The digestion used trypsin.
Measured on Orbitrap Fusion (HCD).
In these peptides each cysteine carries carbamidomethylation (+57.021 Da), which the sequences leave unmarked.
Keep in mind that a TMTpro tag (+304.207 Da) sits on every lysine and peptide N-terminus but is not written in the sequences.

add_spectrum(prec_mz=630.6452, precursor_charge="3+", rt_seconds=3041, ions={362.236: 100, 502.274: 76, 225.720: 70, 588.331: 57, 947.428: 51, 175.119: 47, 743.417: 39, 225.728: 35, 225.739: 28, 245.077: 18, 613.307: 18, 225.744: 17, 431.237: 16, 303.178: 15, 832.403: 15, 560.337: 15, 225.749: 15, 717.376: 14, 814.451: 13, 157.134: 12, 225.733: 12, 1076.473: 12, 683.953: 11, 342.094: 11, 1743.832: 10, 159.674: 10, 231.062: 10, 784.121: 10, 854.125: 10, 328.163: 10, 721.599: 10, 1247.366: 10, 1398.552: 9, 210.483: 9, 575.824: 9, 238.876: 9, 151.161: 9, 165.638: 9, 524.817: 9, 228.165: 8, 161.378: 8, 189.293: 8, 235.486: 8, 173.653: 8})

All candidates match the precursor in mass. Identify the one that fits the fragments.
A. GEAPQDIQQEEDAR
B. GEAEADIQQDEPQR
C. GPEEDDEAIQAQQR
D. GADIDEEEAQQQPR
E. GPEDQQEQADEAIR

Choice C (GPEEDDEAIQAQQR). Matches (b and y ions) = 2 for A, 3 for B, 12 for C, 2 for D and 3 for E.

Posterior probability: 0.99
Identified fragments: y1 (175.119) | internal DD (231.062) | internal ED (245.077) | y2 (303.178) | internal QAQ (328.163) | b1 (362.236) | y3 (431.237) | y4 (502.274) | a3 (560.337) | b3 (588.331) | y5-NH3 (613.307) | b4 (717.376) | y6 (743.417) | y7 (814.451) | b5 (832.403) | b6 (947.428) | b7 (1076.473)